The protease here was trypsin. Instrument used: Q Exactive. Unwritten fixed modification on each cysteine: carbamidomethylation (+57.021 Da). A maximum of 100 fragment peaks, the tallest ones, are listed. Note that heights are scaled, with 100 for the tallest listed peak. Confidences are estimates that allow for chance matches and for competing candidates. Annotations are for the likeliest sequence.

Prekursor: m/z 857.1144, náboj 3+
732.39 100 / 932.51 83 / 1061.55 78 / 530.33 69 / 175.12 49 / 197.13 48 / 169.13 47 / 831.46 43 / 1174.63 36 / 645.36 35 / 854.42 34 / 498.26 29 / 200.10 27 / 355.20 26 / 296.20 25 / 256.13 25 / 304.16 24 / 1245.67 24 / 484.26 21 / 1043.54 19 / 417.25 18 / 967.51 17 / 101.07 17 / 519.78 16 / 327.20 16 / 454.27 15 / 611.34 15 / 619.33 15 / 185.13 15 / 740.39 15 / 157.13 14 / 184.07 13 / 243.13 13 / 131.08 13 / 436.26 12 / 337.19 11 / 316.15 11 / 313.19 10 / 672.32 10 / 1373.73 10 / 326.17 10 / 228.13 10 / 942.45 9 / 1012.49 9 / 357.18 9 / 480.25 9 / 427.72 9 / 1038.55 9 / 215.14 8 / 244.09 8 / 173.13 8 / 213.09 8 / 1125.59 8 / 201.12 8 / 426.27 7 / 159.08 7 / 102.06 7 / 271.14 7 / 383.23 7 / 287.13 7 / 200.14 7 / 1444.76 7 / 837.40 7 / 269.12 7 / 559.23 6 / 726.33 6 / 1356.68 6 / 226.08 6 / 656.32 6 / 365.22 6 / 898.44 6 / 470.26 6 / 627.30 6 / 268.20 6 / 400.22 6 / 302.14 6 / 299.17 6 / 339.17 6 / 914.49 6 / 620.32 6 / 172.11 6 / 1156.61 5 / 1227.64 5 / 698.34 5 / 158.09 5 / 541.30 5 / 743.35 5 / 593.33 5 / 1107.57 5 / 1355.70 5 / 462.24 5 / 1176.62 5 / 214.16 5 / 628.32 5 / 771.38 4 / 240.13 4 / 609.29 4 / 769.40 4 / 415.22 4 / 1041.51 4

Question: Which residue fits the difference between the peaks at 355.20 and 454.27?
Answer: The step is 99.07; valine (V) has residue mass 99.07 and matches it.

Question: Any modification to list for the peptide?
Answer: No, nothing to report.

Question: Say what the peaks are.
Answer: {"175.12": "y1 +R", "304.16": "y2 +E", "417.25": "y3 +L", "530.33": "y4 +L", "645.36": "y5 +D", "732.39": "y6 +S", "831.46": "y7 +V", "932.51": "y8 +T", "1061.55": "y9 +E", "1174.63": "y10 +L", "1245.67": "y11 +A", "1373.73": "y12 +Q", "1444.76": "y13 +A", "159.08": "b2 +SA", "256.13": "b3 +P", "355.20": "b4 +V", "454.27": "b5 +V", "541.30": "b6 +S", "1012.49": "b10", "1125.59": "b11 +L", "158.09": "y1-17", "287.13": "y2-17", "400.22": "y3-17", "914.49": "y8-18", "1043.54": "y9-18", "337.19": "b4-18", "436.26": "b5-18", "1107.57": "b11-18", "131.08": "a2", "228.13": "a3", "327.20": "a4", "426.27": "a5", "157.13": "int LA-28", "169.13": "int PV-28", "172.11": "int AQ-28", "173.13": "int TV-28", "185.13": "int LA", "197.13": "int PV", "200.10": "int AQ", "201.12": "int TV", "215.14": "int IE-28", "226.08": "int EN-18", "243.13": "int IE", "244.09": "int EN", "271.14": "int AQA", "296.20": "int PVV", "299.17": "int NLA", "302.14": "int VSD", "313.19": "int LAQ", "316.15": "int SDI", "339.17": "int IEN-18", "357.18": "int IEN", "415.22": "int VSDI", "470.26": "int IENL", "498.26": "int PVVSD", "611.34": "int PVVSDI", "101.07": "immonium Q", "102.06": "immonium E"}

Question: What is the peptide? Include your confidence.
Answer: SAPVVSDIENLAQALETVSDLLER (very high, 99%)

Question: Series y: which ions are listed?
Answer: y1, y2, y3, y4, y5, y6, y7, y8, y9, y10, y11, y12 and y13.

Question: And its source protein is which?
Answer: Eukaryotic translation initiation factor 3 subunit F (1A9.200, Q9P748), residues 212 to 235.

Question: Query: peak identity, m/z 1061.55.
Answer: The peak at m/z 1061.55 is assigned to y9, which represents the last 9 residues (ETVSDLLER), charge 1+.